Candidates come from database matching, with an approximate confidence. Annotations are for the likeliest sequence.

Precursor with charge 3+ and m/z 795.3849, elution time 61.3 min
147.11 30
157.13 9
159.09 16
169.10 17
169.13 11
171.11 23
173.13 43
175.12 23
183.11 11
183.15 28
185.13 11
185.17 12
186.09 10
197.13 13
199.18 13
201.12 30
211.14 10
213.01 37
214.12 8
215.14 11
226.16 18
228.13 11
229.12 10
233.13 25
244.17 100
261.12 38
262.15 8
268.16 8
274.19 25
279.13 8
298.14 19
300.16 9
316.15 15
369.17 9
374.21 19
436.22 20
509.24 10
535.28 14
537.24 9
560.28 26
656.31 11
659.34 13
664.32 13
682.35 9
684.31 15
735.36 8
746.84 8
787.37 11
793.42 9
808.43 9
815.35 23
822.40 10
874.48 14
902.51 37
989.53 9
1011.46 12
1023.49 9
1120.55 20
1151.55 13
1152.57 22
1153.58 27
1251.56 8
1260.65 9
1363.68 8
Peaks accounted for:
147.11,y(1)
244.17,y(2)
664.32,y(6)
735.36,y(7)
228.13,b(2)
537.24,b(5)
684.31,b(6)
815.35,b(7)
1011.46,b(9)
226.16,y(2)-H2O
656.31,b(12)-NH3++
509.24,a(5)
Ranking: {"LNDGHFMPVLGFGTYAPAEVPK, carrying an aluminium ion in place of three protons (+23.958 Da) at an undetermined site": 0.40}

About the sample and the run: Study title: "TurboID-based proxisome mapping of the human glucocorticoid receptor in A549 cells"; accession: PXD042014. The material is from Homo sapiens. Digestion enzyme: trypsin. Setup: Q Exactive HF, HCD.